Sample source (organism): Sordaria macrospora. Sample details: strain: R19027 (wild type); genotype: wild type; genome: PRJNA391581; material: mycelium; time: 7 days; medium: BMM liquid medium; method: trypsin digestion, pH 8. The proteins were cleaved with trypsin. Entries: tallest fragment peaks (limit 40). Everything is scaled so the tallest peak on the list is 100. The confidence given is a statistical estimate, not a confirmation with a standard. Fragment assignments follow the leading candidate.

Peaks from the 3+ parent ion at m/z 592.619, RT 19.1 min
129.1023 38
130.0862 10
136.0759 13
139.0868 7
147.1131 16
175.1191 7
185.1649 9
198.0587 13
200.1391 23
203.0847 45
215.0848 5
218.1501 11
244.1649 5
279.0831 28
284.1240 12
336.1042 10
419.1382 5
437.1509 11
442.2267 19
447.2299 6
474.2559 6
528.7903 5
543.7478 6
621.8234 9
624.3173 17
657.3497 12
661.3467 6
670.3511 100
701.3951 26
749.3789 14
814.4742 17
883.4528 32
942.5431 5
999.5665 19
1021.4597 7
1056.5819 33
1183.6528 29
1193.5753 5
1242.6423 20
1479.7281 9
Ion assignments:
- 129.1023: y1-H2O
- 130.0862: y1-NH3
- 147.1131: y1
- 215.0848: b2-CH4SO
- 279.0831: b2
- 284.1240: PGE internal
- 336.1042: b3
- 419.1382: b4-H2O
- 437.1509: b4
- 474.2559: y4
- 528.7903: y11^2
- 621.8234: y13^2
- 661.3467: y14-H2O^2
- 670.3511: y14^2
- 701.3951: y6
- 749.3789: y16^2
- 814.4742: y7
- 942.5431: y9
- 999.5665: y10
- 1056.5819: y11
- 1242.6423: y13
ID: M(ox)MGTPGEGGGAIARPTEK 50% or MM(ox)GTPGEGGGAIARPTEK 45%
Taxon: Sordaria macrospora
Measured neutral mass: 1774.835 Da